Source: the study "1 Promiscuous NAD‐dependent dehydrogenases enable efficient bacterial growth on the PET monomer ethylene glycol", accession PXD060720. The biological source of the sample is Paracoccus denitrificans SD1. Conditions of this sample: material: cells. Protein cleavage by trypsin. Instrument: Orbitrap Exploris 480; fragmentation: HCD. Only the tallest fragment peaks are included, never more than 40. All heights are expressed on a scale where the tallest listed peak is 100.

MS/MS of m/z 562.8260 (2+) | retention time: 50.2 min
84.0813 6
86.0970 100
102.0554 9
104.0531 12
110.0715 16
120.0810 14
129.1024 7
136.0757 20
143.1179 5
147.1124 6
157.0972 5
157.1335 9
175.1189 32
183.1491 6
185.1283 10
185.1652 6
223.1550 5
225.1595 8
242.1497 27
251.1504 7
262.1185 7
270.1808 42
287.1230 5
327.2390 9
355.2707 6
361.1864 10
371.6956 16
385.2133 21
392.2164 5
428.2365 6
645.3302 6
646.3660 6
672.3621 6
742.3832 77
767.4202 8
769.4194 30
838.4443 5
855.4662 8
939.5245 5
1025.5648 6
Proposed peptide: VGLLPNQIN[Deamidated]R
Match probability: 55%
Also possible: VGLLPN[Deamidated]QINR, 45%
From protein: Oligopeptide/dipeptide ABC transporter, ATPase subunit (Pden_1324, A1B1N5)
Location: 146-155
Neutral mass: 1123.637 Da
Identified fragments (first sequence): y1 175.1189, y5 645.3302, y6 742.3832, y6++ 371.6956, y7 855.4662, y7++ 428.2365, y9 1025.5648, b2 157.0972, b3 270.1808, y7-NH3 838.4443, a2 129.1024, int(QI) 242.1497, L/I immonium 86.0970